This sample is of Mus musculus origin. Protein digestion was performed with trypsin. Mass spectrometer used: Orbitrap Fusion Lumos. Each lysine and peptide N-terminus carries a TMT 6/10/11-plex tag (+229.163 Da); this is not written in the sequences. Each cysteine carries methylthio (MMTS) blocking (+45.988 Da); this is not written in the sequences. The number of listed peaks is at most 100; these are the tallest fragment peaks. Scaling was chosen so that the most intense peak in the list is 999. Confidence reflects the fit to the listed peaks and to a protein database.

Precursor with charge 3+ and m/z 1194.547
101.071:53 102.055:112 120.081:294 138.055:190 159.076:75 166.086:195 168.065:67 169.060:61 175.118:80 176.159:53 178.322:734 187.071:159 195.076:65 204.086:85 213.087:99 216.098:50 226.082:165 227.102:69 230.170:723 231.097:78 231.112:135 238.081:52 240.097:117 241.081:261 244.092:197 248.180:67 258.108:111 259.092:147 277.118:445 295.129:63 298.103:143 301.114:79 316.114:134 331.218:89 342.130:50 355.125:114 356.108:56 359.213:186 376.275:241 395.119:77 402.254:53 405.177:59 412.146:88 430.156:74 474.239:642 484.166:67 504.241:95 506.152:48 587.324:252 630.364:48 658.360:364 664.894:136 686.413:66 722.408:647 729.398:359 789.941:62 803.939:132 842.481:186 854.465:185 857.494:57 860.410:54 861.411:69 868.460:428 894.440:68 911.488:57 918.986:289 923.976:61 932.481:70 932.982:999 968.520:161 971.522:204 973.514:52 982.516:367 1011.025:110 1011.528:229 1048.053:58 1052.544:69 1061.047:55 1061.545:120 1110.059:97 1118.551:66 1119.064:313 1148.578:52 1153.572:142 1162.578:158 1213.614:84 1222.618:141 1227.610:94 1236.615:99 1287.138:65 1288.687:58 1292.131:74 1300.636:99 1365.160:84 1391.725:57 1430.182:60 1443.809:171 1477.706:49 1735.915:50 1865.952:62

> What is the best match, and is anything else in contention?
  EDLAALEKDYEEVGTDSFEEENEGEEF (confidence 99%)

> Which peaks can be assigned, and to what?
y1 166.086
y2 295.129
b1 359.213
b2 474.239
b3 587.324
b4 658.360
b5 729.398
b6 842.481
b7 971.522
b8 2+ 664.894
b9 1443.809
b9 2+ 722.408
b10 2+ 803.939
b11 1735.915
b11 2+ 868.460
b12 2+ 932.982
b13 2+ 982.516
b14 2+ 1011.025
b15 2+ 1061.545
b16 2+ 1119.064
b17 2+ 1162.578
b19 2+ 1300.636
b20 2+ 1365.160
y2-H2O 277.118
b12-H2O 2+ 923.976
b13-H2O 2+ 973.514
b15-H2O 2+ 1052.544
b16-H2O 2+ 1110.059
b17-H2O 2+ 1153.572
b18-NH3 2+ 1227.610
b19-NH3 2+ 1292.131
b22-H2O 2+ 1477.706
a1 331.218
a4 630.364
internal GT 159.076
internal EG-H2O 169.060
internal EG 187.071
internal EN-CO 216.098
internal EN-H2O 226.082
internal EE-CO 231.097
internal EE-H2O 241.081
internal EN 244.092
internal EE 259.092
internal EGE-H2O 298.103
internal NEG 301.114
internal EGE 316.114
internal ENEG 430.156
immonium E 102.055
immonium F 120.081
tag ion 230.170
b14 2+ 13C 1011.528

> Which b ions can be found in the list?
b1, b2, b3, b4, b5, b6, b7, b8, b9, b10, b11, b12, b13, b14, b15, b16, b17, b19 and b20.

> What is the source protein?
Tubulin alpha-8 chain (Tuba8, Q9JJZ2), residues 423 to 449.